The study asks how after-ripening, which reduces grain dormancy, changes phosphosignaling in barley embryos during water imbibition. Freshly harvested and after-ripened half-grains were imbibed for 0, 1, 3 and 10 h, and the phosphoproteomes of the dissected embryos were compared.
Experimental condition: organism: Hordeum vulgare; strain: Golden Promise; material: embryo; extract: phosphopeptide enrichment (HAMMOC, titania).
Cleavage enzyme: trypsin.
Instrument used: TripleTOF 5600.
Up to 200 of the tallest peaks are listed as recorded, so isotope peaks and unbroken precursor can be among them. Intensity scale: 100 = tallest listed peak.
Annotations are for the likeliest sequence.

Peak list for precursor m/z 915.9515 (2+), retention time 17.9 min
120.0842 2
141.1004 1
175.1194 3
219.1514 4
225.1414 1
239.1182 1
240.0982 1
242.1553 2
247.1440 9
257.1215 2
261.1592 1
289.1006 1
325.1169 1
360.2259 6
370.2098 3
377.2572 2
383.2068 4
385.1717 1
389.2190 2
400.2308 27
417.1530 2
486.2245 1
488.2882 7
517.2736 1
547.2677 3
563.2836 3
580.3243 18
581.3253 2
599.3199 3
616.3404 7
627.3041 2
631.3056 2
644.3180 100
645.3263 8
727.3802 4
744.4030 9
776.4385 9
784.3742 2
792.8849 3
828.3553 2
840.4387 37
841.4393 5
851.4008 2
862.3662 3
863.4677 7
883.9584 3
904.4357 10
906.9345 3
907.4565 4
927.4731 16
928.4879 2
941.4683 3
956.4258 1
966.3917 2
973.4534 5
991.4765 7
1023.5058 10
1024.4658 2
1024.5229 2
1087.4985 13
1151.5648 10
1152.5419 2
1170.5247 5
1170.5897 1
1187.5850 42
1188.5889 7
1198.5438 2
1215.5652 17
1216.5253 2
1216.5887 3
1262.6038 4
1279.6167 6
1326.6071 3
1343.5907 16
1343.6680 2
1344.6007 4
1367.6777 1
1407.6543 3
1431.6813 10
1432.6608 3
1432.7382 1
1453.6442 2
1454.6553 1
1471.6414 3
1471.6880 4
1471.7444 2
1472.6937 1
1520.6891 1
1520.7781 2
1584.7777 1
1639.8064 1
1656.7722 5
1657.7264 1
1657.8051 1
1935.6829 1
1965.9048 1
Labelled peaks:
175.1194,y(1)
219.1514,a(2)
247.1440,b(2)
261.1592,internal-FL
360.2259,b(3)
370.2098,internal-LQQ
383.2068,y(3)-NH3
389.2190,internal-FLQ
400.2308,y(3)
417.1530,internal-QQC(cam)
488.2882,b(4)
517.2736,internal-FLQQ
547.2677,y(4)
580.3243,y(5)-CH4SO
581.3253,y(5)-CH4SO+i
599.3199,b(5)-NH3
616.3404,b(5)
644.3180,y(5)
645.3263,y(5)+i
727.3802,b(6)-NH3
744.4030,b(6)
776.4385,y(7)-CH4SO
784.3742,y(13)-NH3^2
792.8849,y(13)^2
840.4387,y(7)
841.4393,y(7)+i
883.9584,p-CH4SO^2
904.4357,b(7)
906.9345,p-H2O^2
927.4731,y(8)
973.4534,b(8)-H2O
991.4765,b(8)
1023.5058,y(9)-CH4SO
1087.4985,y(9)
1151.5648,y(10)-CH4SO
1187.5850,b(10)
1188.5889,b(10)+i
1198.5438,y(10)-NH3
1215.5652,y(10)
1279.6167,y(11)-CH4SO
1326.6071,y(11)-NH3
1367.6777,b(12)-CH4SO
1431.6813,b(12)
1471.6880,y(12)
1472.6937,y(12)+i
1584.7777,y(13)
1656.7722,b(14)
Possible sequences:
1. VFLQQQC(cam)SPVPM(ox)PQR - near certain, 99%
PTMs: carbamidomethylation on C7 and oxidation on M12
Molecular formula: C79H127N23O23S2
Bonds covered: 11 of 14
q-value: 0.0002
Precursor neutral mass: 1829.888 Da
Order taken from the database: V1-F2, P9-V10, P13-Q14